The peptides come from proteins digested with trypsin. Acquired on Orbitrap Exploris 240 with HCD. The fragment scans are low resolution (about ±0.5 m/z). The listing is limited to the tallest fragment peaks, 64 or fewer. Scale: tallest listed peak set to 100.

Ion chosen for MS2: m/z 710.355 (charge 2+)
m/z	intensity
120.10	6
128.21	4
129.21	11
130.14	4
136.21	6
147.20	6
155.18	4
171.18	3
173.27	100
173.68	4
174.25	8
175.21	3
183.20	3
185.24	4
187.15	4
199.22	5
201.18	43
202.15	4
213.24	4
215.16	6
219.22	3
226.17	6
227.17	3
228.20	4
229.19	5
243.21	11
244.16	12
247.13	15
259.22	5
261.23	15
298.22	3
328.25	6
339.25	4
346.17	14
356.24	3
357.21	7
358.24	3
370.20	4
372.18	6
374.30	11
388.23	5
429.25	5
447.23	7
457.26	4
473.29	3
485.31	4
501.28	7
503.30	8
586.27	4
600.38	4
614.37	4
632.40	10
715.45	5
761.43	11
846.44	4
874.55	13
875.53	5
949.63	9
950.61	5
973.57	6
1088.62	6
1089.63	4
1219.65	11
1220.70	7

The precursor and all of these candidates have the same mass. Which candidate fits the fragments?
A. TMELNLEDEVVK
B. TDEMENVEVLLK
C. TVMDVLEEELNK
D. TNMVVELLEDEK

Which one? C, TVMDVLEEELNK.

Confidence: 0.99
Ions assigned: a2 (173.27) | b2 (201.18) | y2 (261.23) | y7 (874.55) | y2-NH3 (244.16) | y1-H2O (129.21) | y3 (374.30) | y10 (1219.65) | y6 (761.43) | y2-H2O (243.21) | y5 (632.40) | y4 (503.30) | y10 M+1 (1220.70) | b4 (447.23) | y3-NH3 (357.21) | y1 (147.20) | y9 (1088.62) | y8 (973.57) | y7 M+1 (875.53) | b4-H2O (429.25) | y4-H2O (485.31) | y5-H2O (614.37) | y9 M+1 (1089.63) | b2-H2O (183.20) | y3-H2O (356.24)